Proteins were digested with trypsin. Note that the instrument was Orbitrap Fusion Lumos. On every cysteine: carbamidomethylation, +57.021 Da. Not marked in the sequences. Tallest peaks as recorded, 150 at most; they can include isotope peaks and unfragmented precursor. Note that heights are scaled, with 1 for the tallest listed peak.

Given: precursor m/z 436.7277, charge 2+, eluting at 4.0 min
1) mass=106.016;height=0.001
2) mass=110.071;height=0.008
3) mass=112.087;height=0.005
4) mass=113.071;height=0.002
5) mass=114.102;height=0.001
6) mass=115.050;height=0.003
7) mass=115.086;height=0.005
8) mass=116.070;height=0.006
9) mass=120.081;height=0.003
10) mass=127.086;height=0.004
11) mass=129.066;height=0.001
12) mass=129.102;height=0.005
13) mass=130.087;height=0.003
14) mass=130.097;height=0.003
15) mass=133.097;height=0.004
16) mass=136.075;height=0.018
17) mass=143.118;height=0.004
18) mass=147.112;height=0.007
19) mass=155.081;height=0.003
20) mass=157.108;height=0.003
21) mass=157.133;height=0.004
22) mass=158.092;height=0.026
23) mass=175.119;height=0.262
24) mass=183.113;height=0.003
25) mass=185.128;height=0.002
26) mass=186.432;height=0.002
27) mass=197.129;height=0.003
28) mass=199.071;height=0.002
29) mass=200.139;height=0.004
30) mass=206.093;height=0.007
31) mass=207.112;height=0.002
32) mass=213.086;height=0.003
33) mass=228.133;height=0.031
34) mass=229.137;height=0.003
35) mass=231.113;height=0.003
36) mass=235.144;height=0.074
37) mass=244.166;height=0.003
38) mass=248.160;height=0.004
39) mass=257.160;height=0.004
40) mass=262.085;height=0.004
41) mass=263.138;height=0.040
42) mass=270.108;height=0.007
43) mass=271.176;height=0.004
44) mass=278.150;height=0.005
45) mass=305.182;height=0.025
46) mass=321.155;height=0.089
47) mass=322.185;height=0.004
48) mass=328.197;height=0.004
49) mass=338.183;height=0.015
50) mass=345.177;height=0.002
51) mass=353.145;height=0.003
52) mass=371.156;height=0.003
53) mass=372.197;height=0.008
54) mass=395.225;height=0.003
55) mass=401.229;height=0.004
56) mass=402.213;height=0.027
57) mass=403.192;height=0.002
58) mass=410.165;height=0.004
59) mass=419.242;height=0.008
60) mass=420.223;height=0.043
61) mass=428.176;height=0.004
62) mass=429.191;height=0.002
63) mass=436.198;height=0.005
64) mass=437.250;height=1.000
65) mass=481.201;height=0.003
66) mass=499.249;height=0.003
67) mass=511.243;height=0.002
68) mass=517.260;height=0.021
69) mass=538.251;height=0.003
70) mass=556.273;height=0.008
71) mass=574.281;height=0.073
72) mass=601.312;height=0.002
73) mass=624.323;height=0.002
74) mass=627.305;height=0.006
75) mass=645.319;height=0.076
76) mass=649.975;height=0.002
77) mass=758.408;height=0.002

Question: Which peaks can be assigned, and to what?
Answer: 147.112 is y1 +K; 248.160 is y2 +T; 305.182 is y3 +G; 517.260 is y5 +PD; 574.281 is y6 +G; 645.319 is y7 +A; 758.408 is y8 +L; 115.050 is b2 +GG; 228.133 is b3 +L; 129.102 is y1-H2O; 130.087 is y1-NH3; 499.249 is y5-H2O; 556.273 is y6-H2O; 627.305 is y7-H2O; 338.183 is b5-H2O; 200.139 is a3; 270.108 is internal-GPD; 371.156 is internal-PDGT; 229.137 is b3 M+1

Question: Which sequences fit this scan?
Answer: GGLAGPDGTK
Confidence in the match: 99%
Not ruled out: -